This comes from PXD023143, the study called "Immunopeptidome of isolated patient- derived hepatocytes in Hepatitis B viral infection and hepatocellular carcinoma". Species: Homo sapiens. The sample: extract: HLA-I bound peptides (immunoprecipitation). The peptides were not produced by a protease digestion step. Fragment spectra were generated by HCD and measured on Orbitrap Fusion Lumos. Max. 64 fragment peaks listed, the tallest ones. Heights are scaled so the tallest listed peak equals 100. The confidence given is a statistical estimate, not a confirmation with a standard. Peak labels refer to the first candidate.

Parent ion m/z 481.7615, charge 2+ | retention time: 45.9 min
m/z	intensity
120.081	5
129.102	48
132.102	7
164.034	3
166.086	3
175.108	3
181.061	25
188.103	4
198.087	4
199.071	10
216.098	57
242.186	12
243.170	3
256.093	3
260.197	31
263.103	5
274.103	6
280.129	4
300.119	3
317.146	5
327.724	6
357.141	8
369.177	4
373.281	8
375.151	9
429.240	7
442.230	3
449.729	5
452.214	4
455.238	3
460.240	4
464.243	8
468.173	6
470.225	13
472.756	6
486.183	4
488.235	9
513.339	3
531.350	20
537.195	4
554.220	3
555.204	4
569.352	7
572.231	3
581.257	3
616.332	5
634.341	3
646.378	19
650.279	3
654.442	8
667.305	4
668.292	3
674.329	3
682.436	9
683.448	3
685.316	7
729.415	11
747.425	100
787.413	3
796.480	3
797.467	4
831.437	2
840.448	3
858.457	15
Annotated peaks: y1 = 132.102, a2 = 188.103, b2-18 = 198.087, b2-17 = 199.071, b2 = 216.098, y2-18 = 242.186, y2-17 = 243.170, internal TDG-18 = 256.093, y2 = 260.197, internal TDG = 274.103, b3-17 = 300.119, b3 = 317.146, y3 = 373.281, internal TDGT = 375.151, y8-18^2 = 429.240, p-18^2 = 472.756, y5-18 = 513.339, y5 = 531.350, b6-18 = 572.231, y6 = 646.378, b7-18 = 685.316, y7-18 = 729.415, y7 = 747.425, y8-17 = 858.457
Best candidate: SQTDGTLKI, confident, 99%
Calculated monoisotopic mass: 961.5080 Da; Precursor mass error: +0.4 ppm; Explained intensity: 58%; Bonds covered: 6 of 8; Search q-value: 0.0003; Protein: A-kinase anchor protein 9 (AKAP9, Q99996); Residues: 2780-2788; Order not fixed by the main ion series: S1-Q2, G5-T6